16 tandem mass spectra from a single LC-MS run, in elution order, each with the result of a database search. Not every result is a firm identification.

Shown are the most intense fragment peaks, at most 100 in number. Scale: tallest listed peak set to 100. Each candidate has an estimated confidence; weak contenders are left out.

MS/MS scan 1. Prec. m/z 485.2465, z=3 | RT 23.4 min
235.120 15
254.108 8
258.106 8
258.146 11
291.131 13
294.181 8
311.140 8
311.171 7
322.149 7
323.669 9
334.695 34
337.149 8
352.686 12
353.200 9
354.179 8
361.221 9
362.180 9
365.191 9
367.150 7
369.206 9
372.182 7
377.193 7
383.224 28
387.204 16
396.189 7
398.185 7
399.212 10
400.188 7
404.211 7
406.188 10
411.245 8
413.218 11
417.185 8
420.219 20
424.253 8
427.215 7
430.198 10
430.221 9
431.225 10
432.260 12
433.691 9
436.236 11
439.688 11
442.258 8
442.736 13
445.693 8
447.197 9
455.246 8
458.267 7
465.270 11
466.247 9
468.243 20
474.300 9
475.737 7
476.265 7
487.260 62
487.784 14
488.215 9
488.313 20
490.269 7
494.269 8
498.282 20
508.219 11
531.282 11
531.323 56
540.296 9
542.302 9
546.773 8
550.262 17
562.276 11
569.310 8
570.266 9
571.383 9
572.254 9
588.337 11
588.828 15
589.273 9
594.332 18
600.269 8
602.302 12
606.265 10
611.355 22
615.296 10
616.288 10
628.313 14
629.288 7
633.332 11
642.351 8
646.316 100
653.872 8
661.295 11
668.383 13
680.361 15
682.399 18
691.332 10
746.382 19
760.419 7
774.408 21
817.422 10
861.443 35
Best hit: STGFSLSKPESSAR (confidence 90%)
Chemical formula: C61H100N18O23
Monoisotopic mass: 1452.7209 Da
Explained intensity: 17%
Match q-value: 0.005
Fragment annotation: 420.219 [y4], 431.225 [y8 2+], 531.282 [y10 2+], 628.313 [y6-H2O], 629.288 [y6-NH3], 633.332 [y12 2+], 646.316 [y6], 774.408 [y7], 861.443 [y8]

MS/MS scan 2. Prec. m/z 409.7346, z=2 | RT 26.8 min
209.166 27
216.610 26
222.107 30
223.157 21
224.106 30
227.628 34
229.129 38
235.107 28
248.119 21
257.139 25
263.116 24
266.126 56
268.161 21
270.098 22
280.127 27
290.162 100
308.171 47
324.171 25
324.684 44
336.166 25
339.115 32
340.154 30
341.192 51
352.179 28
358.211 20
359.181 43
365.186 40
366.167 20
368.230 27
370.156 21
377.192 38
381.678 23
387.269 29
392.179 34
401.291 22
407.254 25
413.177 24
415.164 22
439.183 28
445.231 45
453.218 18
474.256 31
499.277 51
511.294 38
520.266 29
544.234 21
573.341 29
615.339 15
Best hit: IGHVAHGK (confidence 95%)
Chemical formula: C36H59N13O9
Monoisotopic mass: 817.4559 Da
Explained intensity: 28%
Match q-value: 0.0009
Fragment annotation: 266.126 [int AHG], 290.162 [b3-H2O], 308.171 [b3], 324.171 [y3-NH3], 324.684 [y6 2+], 341.192 [y3], 445.231 [int HVAH], 511.294 [y5], 615.339 [b6]

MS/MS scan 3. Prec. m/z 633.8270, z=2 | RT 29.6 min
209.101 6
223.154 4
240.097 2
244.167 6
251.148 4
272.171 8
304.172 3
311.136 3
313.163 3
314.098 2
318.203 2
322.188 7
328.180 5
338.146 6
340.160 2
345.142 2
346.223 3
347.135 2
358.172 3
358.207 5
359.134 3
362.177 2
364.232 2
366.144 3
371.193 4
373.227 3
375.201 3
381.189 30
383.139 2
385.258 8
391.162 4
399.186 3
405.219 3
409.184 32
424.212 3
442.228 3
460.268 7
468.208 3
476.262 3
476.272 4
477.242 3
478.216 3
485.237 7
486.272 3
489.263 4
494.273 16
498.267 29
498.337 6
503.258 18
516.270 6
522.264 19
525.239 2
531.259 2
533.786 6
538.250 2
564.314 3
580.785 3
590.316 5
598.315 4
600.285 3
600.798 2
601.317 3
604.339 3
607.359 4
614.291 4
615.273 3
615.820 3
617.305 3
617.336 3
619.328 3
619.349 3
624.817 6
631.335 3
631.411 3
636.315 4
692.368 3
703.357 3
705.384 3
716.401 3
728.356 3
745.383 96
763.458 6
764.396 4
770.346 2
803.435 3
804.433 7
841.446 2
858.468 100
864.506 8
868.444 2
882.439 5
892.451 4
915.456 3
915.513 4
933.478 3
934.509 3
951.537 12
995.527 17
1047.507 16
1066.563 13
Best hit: AEAHLLEQAER (confidence 99%)
Chemical formula: C53H87N17O19
Monoisotopic mass: 1265.6364 Da
Explained intensity: 62%
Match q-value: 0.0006
Fragment annotation: 223.154 [int HL-CO], 251.148 [int HL], 322.188 [int AHL], 338.146 [int EAH], 358.172 [y3-NH3], 364.232 [int HLL], 371.193 [int LEQ], 375.201 [y3], 381.189 [a4], 409.184 [b4], 442.228 [int LEQA], 489.263 [y8-H2O 2+], 494.273 [a5], 498.267 [y8 2+], 503.258 [y4], 522.264 [b5], 533.786 [y9 2+], 614.291 [y5-H2O], 615.273 [y5-NH3], 617.336 [b6-H2O], 624.817 [p-H2O 2+], 728.356 [y6-NH3], 745.383 [y6], 764.396 [b7], 841.446 [y7-NH3], 858.468 [y7], 892.451 [b8], 995.527 [y8], 1066.563 [y9]

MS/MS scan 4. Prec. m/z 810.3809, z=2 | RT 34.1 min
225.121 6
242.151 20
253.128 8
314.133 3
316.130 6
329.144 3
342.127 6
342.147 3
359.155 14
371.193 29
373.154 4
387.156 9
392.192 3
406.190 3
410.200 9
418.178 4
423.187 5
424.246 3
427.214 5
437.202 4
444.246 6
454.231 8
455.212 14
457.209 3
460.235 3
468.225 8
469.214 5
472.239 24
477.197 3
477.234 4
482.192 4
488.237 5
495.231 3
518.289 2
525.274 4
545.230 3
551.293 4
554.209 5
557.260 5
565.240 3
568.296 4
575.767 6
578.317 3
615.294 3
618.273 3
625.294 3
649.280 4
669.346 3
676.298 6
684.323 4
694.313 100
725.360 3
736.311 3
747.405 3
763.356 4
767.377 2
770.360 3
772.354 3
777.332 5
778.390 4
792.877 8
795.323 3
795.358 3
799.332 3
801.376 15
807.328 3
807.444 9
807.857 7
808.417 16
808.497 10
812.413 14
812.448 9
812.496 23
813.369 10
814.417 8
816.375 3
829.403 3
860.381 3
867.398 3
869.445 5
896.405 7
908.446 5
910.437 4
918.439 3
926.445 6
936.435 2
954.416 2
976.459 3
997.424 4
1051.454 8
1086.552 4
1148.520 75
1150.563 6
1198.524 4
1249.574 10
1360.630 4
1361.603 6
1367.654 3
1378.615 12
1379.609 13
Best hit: LQETPDEIPEGGTPH (confidence 99%)
Chemical formula: C69H106N18O27
Monoisotopic mass: 1618.7475 Da
Explained intensity: 55%
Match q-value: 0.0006
Fragment annotation: 225.121 [b2-NH3], 242.151 [b2], 253.128 [y2], 314.133 [int TPD], 359.155 [int QET], 371.193 [b3], 444.246 [a4], 454.231 [b4-H2O], 455.212 [b4-NH3], 468.225 [y5], 472.239 [b4], 551.293 [b5-H2O], 625.294 [y12 2+], 676.298 [y7-H2O], 684.323 [b6], 694.313 [y7], 795.358 [b7-H2O], 801.376 [p-H2O 2+], 813.369 [b7], 908.446 [b8-H2O], 918.439 [y9-H2O], 926.445 [b8], 936.435 [y9], 1051.454 [y10], 1148.520 [y11], 1249.574 [y12], 1367.654 [b13], 1378.615 [y13], 1379.609 [y13 iso1]

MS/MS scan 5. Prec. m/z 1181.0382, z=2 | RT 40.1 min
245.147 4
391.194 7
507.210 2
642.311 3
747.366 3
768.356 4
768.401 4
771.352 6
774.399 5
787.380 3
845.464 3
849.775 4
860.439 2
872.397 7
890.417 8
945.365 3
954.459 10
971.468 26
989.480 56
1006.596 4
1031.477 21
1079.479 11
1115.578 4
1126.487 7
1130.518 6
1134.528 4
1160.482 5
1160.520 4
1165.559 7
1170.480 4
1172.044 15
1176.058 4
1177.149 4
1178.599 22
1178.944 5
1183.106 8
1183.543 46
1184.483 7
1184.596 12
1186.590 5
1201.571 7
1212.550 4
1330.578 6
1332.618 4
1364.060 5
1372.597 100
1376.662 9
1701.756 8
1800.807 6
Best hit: TTN[+0.9840]GSVVETVPDEPNGDVSAESR (confidence 80%)
Fragment annotation: 391.194 [y3], 642.311 [b7-H2O], 771.352 [b8-H2O], 872.397 [b9-H2O], 890.417 [b9], 971.468 [b10-H2O], 989.480 [b10], 1031.477 [y10], 1130.518 [y22 2+], 1160.520 [y11], 1172.044 [p-H2O 2+], 1183.543 [b12-H2O], 1201.571 [b12], 1372.597 [y13], 1701.756 [y16], 1800.807 [y17]

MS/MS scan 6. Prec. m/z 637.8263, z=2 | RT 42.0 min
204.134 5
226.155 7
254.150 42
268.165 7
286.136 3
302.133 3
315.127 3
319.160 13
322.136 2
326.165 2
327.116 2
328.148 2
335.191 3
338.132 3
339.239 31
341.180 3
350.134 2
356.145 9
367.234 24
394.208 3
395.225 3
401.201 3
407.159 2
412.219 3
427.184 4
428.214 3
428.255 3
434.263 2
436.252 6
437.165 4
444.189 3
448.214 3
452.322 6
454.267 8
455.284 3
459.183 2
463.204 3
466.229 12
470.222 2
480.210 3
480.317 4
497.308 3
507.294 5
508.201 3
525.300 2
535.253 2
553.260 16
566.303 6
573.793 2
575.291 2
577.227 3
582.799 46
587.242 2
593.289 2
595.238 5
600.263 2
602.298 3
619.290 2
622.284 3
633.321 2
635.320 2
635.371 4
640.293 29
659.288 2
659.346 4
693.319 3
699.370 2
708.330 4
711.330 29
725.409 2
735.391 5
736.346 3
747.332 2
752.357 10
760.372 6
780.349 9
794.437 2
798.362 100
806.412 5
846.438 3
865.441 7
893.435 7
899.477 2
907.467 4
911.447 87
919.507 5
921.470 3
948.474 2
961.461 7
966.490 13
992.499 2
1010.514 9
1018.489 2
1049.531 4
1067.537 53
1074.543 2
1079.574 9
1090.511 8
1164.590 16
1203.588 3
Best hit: not identified

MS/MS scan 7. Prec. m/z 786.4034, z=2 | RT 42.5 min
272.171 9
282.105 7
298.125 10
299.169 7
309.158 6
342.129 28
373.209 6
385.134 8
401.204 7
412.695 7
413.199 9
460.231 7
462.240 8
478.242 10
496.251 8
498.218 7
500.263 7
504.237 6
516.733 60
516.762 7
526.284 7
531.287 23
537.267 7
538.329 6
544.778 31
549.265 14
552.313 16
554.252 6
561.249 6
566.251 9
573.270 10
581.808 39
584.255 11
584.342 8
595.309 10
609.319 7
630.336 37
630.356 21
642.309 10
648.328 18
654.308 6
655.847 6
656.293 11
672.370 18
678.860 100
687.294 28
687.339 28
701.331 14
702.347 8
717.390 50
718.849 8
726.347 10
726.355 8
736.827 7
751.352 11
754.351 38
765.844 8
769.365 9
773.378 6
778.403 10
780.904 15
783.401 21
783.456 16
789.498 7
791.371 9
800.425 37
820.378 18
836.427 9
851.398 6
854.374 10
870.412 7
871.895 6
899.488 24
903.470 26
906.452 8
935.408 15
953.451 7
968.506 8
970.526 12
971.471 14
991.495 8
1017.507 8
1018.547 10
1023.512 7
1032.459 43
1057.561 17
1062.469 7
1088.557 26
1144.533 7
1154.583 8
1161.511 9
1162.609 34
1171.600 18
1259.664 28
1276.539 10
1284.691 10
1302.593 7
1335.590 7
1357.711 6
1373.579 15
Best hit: TN[+0.9840]ALNSAVLGETQPR (confidence 85%)
Chemical formula: C65H110N20O25
Monoisotopic mass: 1570.7951 Da
Explained intensity: 15%
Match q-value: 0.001
Fragment annotation: 272.171 [y2], 373.209 [a4], 401.204 [b4], 498.218 [b5-NH3], 656.293 [b7-NH3], 687.339 [y6], 783.401 [y7-NH3], 800.425 [y7], 899.488 [y8], 970.526 [y9], 1057.561 [y10], 1154.583 [b12-H2O], 1171.600 [y11], 1284.691 [y12]

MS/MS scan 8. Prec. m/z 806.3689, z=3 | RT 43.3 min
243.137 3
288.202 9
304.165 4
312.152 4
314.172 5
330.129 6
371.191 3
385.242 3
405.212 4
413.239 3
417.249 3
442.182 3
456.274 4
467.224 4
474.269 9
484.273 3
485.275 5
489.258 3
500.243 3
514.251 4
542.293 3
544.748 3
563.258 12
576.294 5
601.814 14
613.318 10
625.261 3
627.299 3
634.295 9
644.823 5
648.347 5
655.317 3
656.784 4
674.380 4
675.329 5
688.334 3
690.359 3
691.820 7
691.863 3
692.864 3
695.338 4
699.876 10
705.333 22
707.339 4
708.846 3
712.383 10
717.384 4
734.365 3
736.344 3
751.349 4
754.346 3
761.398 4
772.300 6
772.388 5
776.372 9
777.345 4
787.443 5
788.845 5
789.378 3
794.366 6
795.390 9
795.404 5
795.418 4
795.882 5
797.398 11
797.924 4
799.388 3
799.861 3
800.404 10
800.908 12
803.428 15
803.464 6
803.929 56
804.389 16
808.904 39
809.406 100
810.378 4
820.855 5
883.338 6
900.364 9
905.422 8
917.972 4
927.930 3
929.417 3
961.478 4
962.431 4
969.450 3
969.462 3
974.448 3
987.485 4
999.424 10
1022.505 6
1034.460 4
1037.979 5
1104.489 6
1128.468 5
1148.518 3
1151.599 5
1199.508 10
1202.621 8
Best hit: EFSAQDNKDLYAEEAAAQMER picked at isotope +1 (confidence 65%)
Fragment annotation: 304.165 [y2], 563.258 [y4], 634.295 [y5], 691.820 [b12 2+], 705.333 [y6], 776.372 [y7], 820.855 [b14 2+], 905.422 [y8], 1034.460 [y9], 1148.518 [b10]

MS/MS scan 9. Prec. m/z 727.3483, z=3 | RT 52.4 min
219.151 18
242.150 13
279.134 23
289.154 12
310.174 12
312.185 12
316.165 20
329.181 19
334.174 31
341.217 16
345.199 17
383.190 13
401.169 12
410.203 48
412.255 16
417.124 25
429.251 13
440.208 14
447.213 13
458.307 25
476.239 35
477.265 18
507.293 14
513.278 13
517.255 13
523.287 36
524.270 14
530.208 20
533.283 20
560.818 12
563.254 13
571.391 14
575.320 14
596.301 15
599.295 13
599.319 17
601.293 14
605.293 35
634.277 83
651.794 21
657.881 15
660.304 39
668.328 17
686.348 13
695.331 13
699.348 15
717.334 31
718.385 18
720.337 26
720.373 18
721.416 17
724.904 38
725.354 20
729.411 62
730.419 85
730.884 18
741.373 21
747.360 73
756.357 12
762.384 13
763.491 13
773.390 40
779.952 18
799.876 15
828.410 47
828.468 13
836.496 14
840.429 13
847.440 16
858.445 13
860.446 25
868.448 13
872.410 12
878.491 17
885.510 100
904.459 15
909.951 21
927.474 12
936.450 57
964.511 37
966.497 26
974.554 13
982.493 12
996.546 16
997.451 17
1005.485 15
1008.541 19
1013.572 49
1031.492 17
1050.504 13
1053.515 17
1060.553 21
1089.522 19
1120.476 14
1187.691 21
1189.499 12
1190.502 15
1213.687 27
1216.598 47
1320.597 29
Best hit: unassigned

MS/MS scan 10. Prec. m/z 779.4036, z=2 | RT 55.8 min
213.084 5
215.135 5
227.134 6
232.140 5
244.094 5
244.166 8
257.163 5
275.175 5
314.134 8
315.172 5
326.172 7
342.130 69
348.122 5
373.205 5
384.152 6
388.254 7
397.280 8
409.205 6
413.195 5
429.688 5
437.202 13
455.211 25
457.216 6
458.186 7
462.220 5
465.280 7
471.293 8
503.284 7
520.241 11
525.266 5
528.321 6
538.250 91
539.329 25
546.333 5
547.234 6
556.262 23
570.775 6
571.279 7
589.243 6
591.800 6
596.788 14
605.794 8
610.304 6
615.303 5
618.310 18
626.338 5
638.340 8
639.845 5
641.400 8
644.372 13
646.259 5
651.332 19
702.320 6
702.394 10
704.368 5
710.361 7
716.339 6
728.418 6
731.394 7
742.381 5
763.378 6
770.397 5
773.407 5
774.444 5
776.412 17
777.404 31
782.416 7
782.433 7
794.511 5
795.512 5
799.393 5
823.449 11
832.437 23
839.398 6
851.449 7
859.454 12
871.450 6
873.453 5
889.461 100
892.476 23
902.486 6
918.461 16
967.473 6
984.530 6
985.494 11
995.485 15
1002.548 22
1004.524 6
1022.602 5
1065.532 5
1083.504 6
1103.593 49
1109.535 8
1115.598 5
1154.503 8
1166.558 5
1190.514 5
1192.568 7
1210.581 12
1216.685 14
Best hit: [+26.0157]-EGELTIGTIDDIQK (confidence 90%)
Monoisotopic mass: 1556.7934 Da
Explained intensity: 47%
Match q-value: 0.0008
Fragment annotation: 213.084 [b2], 257.163 [y2-H2O], 275.175 [y2], 314.134 [a3], 342.130 [b3], 373.205 [int TIGT], 388.254 [y3], 437.202 [b4-H2O], 455.211 [b4], 503.284 [y4], 538.250 [b5-H2O], 556.262 [b5], 618.310 [y5], 651.332 [b6-H2O], 731.394 [y6], 770.397 [p-H2O 2+], 832.437 [y7], 871.450 [y8-H2O], 889.461 [y8], 984.530 [y9-H2O], 1002.548 [y9], 1103.593 [y10], 1216.685 [y11]

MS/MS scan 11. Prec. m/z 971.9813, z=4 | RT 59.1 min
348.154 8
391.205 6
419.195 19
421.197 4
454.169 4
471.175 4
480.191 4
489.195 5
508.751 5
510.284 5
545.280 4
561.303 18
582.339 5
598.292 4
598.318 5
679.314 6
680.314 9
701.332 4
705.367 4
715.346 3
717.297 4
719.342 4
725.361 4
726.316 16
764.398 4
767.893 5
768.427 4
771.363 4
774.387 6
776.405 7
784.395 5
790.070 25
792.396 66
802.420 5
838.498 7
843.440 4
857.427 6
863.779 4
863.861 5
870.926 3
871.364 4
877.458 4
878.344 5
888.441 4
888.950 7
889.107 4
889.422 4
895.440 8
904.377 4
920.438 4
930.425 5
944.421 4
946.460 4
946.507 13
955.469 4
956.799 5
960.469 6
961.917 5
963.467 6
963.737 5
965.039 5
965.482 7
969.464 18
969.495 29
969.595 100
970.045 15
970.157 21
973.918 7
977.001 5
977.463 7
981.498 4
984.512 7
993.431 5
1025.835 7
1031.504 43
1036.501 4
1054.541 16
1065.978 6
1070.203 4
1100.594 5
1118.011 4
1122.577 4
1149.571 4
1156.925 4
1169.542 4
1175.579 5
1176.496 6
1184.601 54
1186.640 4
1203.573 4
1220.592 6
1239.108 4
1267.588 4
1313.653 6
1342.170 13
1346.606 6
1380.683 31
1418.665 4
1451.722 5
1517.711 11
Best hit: SLM[+15.9949]APYLPQGGAGGGGSPYSEGGALYALGLIHAN[+0.9840]HGEGIK (confidence 55%)
Fragment annotation: 348.154 [b3], 419.195 [b4], 679.314 [b6], 764.398 [a7], 774.387 [b7-H2O], 790.070 [y23 3+], 792.396 [b7], 946.507 [y19 2+], 956.799 [y31 3+], 963.467 [y9], 1054.541 [y21 2+], 1175.579 [y23-H2O 2+], 1184.601 [y23 2+], 1313.653 [y27 2+], 1342.170 [y28 2+], 1517.711 [b17]

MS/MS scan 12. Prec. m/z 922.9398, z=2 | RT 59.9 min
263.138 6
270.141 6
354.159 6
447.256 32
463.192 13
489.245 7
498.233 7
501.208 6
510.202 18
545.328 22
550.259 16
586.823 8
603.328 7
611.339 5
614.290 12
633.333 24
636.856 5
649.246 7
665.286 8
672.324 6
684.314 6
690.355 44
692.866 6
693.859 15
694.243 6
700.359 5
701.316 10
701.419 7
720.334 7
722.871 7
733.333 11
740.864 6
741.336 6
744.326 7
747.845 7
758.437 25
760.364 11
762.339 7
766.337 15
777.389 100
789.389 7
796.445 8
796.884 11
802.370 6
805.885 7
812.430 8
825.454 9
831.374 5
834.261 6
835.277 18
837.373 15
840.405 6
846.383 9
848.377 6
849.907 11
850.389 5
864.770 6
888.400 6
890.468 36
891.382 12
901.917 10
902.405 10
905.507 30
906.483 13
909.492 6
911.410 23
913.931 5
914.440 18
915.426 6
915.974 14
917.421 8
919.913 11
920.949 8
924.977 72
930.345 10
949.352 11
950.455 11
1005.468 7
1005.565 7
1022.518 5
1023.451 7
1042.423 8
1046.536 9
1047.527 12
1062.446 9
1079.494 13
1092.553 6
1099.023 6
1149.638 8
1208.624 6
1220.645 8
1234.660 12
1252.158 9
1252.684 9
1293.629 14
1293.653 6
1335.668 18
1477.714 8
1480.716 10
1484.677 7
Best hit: FSQM[+15.9949]N[+0.9840]SDLFGGVDAIVK (confidence 90%)
Chemical formula: C81H125N19O28S
Monoisotopic mass: 1843.8662 Da
Explained intensity: 14%
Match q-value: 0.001
Fragment annotation: 510.202 [b4], 545.328 [y5], 694.243 [b6-H2O], 701.419 [y7], 758.437 [y8], 796.884 [y15-H2O 2+], 805.885 [y15 2+], 840.405 [y16-H2O 2+], 905.507 [y9], 913.931 [p-H2O 2+], 1220.645 [y12], 1335.668 [y13]

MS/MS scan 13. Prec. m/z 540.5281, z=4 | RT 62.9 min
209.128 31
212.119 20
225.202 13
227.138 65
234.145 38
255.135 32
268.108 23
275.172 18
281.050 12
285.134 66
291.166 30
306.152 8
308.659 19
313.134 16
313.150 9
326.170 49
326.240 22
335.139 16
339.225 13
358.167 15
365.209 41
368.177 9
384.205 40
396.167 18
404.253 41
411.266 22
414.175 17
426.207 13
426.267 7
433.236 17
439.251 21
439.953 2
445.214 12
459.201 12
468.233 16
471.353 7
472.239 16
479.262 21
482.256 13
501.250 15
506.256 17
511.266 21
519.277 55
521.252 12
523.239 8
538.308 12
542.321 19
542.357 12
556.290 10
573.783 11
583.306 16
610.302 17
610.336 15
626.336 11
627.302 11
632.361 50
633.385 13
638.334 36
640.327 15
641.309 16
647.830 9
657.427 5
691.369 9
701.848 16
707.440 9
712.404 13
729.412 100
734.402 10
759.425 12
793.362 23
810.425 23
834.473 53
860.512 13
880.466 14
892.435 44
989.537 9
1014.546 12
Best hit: [+26.0157]-DLFHVLEHEFHPLDLGSK (confidence 80%)
Fragment annotation: 227.138 [a2], 234.145 [y2], 255.135 [b2], 291.166 [y3], 326.170 [int PLD], 365.209 [y7 2+], 384.205 [int FHV], 396.167 [int HEF-H2O], 404.253 [y4], 414.175 [int HEF], 479.262 [int HVLE], 519.277 [y5], 521.252 [b4-H2O], 573.783 [b9 2+], 583.306 [int PLDLGS], 610.336 [a5], 632.361 [y6], 638.334 [b5], 640.327 [y11 2+], 729.412 [y7], 880.466 [b7]

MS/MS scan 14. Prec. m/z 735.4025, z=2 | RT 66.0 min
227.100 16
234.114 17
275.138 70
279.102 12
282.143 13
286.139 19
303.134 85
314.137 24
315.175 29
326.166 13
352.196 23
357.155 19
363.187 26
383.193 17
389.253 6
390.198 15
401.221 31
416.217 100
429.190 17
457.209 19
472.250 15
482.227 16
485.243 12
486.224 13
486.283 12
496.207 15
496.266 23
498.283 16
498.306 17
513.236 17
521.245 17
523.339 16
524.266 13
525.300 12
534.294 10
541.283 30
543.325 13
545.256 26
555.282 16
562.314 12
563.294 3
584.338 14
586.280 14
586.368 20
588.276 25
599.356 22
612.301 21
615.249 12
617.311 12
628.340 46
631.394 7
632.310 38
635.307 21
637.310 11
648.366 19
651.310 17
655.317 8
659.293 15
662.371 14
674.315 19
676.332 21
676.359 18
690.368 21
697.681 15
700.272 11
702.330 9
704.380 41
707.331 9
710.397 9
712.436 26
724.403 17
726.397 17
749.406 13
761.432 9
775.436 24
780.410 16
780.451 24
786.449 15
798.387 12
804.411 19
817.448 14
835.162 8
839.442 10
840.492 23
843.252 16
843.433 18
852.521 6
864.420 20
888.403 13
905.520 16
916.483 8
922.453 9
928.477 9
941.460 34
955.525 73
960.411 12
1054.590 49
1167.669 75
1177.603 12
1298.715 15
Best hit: [+26.0157]-FELVDQLTHLTK (confidence 85%)
Monoisotopic mass: 1468.7926 Da
Explained intensity: 31%
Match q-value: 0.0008
Fragment annotation: 275.138 [a2], 303.134 [b2], 352.196 [int LTH], 416.217 [b3], 498.306 [y4], 555.282 [b9 2+], 584.338 [y10 2+], 599.356 [y5], 612.301 [b5-H2O], 712.436 [y6], 726.397 [p-H2O 2+], 840.492 [y7], 955.525 [y8], 1054.590 [y9], 1167.669 [y10]

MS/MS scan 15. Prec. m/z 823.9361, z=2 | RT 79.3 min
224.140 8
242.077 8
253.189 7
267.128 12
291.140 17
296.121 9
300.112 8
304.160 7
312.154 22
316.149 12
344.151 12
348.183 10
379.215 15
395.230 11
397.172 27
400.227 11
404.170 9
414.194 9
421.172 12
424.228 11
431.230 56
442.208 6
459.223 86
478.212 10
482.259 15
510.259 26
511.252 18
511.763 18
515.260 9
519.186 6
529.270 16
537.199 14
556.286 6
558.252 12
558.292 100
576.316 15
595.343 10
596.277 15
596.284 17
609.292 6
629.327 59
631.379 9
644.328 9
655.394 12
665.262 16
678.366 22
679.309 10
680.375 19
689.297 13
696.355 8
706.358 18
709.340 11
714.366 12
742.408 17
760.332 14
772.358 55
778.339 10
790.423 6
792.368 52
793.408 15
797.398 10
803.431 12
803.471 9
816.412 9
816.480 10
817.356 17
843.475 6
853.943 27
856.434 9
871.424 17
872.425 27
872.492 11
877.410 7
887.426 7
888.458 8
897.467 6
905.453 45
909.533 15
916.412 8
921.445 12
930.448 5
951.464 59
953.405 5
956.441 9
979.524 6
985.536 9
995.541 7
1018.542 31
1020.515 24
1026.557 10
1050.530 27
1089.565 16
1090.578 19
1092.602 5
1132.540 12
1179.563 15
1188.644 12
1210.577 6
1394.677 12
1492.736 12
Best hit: [+26.0157]-LGDFVALLNVTSDEK (confidence 90%)
Monoisotopic mass: 1645.8563 Da
Explained intensity: 32%
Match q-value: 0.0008
Fragment annotation: 312.154 [b3], 431.230 [a4], 459.223 [b4], 478.212 [y4], 558.292 [b5], 629.327 [b6], 742.408 [b7], 792.368 [y7], 905.453 [y8], 1018.542 [y9], 1089.565 [y10], 1090.578 [y10 iso1], 1188.644 [y11]

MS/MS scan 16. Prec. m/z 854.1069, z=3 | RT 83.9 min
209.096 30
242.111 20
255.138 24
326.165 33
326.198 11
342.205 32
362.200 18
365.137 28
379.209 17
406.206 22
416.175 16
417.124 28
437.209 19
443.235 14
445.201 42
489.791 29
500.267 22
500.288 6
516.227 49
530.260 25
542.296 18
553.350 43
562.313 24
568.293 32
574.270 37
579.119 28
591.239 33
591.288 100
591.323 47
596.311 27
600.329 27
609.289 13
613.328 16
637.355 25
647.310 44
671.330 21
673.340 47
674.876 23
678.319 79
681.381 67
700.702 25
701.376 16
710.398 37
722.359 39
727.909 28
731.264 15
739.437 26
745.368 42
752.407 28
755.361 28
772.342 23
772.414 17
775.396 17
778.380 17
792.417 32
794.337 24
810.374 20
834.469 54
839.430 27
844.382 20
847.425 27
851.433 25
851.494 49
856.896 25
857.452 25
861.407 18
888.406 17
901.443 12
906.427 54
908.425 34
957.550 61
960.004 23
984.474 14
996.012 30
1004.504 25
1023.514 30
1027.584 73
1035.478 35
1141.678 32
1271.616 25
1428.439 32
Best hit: LDILVNAAAGNFLAAAEDLSPN[+0.9840]GFR (confidence 45%) / IDILVNAAAGNFLAAAEDLSPN[+0.9840]GFR (confidence 45%)
The I/L forms fit the peaks equally well.
Fragment annotation for the first candidate: 342.205 [b3], 379.209 [y3], 445.201 [y8-NH3 2+], 574.270 [y5-NH3], 591.288 [y5], 678.319 [y6], 739.437 [b7], 906.427 [y8], 1035.478 [y9]

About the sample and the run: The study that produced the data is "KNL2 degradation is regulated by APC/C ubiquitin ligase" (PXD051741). Sample: Arabidopsis thaliana. Sample conditions: extract: IgG bead affinity purification, in-gel tryptic digest. Cleavage enzyme: trypsin. MS/MS acquired on maXis.